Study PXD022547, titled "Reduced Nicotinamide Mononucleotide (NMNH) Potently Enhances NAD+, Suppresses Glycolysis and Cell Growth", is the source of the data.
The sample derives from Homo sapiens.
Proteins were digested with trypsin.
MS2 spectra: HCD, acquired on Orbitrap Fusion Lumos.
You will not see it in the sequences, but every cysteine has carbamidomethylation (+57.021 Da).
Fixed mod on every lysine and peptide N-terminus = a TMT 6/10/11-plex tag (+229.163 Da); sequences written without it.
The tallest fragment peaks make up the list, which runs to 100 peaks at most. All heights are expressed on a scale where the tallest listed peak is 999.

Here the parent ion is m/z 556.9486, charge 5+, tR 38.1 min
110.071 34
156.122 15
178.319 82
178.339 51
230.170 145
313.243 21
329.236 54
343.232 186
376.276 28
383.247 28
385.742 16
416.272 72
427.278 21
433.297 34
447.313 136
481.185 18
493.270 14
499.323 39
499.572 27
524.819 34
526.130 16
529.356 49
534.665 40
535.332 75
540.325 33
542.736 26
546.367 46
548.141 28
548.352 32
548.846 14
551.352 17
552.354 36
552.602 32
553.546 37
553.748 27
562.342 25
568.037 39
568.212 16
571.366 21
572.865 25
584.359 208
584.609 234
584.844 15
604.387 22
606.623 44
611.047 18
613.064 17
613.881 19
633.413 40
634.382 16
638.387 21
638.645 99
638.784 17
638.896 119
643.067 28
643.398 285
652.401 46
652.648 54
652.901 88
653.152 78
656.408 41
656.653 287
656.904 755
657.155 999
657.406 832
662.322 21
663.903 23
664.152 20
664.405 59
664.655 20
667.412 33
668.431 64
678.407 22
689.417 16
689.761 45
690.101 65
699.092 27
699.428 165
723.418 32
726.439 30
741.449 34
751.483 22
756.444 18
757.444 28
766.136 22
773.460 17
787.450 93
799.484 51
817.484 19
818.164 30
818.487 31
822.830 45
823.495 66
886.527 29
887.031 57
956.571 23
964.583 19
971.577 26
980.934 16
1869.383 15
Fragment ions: cleaved tag 230.170; b1 329.236; b4^2+ 343.232; y1 376.276; b5-17^2+ 383.247; b2 416.272; b6^2+ 427.278; y2 447.313; b3 529.356; b8^2+ 540.325; precursor-17^5+ 553.546; precursor-17^5+ M+1 553.748; y3 562.342; y9^3+ 568.037; y6^2+ 572.865; y10^3+ 611.047; y11^3+ 643.398; b4-17 668.431; y13^3+ 699.428; y7^2+ 751.483; y5 787.450; y16^3+ 818.164; y11^2+ 964.583
Rank 1: VSIRPAPETVKKPQDAK (prob. 0.99)
Chemical formula: C114[13C]16H222N28[15N]4O33
Monoisotopic mass: 2779.7095 Da
Precursor error: -1.0 ppm
Cleavages seen: 13 of 16
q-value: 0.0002
Protein: Complement C3 (C3, Q2UVX4)
Residues: 1364-1380
Taxon: Bos taurus
Neutral mass: 2779.707 Da
Order taken from the database: P5-A6, T9-V10, P13-Q14